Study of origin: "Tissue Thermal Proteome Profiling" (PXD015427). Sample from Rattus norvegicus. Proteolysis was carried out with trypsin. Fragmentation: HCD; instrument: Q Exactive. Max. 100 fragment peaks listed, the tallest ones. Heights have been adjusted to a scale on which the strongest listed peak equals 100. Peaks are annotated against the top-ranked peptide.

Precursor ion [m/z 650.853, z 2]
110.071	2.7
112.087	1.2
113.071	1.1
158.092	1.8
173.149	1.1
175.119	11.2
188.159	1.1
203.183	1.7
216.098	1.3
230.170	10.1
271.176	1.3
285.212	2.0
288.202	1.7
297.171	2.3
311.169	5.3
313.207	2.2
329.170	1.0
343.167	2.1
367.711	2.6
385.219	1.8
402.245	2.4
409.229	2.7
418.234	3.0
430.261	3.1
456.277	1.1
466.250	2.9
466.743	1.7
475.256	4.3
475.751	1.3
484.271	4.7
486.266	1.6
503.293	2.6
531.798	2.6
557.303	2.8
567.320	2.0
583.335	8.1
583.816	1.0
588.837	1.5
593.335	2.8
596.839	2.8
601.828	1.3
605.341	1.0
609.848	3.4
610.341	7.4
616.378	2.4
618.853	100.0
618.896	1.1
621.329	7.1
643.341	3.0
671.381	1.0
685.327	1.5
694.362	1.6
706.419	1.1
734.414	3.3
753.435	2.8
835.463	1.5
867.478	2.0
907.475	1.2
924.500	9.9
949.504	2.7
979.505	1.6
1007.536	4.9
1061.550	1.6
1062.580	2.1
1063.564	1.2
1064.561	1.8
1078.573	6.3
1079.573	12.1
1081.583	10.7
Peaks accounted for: 618.853: p-CH4SO++, 175.119: y1, 230.170: cleaved tag, 924.500: y8, 621.329: b4-CH4SO, 484.271: b3-CH4SO, 734.414: b5-CH4SO, 753.435: y6, 949.504: b7-CH4SO, 110.071: imm H, 503.293: y4, 402.245: y3, 616.378: y5, 1062.580: b8-CH4SO, 343.167: b4++, 867.478: y7, 385.219: y3-NH3, 158.092: y1-NH3, 288.202: y2, 486.266: y4-NH3, 685.327: b4, 835.463: b6-CH4SO, 271.176: y2-NH3, 112.087: imm R-NH3, 907.475: y8-NH3
Hits:
- (+229.16)-M(+15.99)GNHLTNLR	0.99
Mods: a TMT 6/10/11-plex tag on the N-terminus and oxidation on M1; Molecular formula: C51[13C]4H94N17[15N]O16S; Monoisotopic mass: 1299.6920 Da; Intensity explained: 59%; Observed mass: 1299.691 Da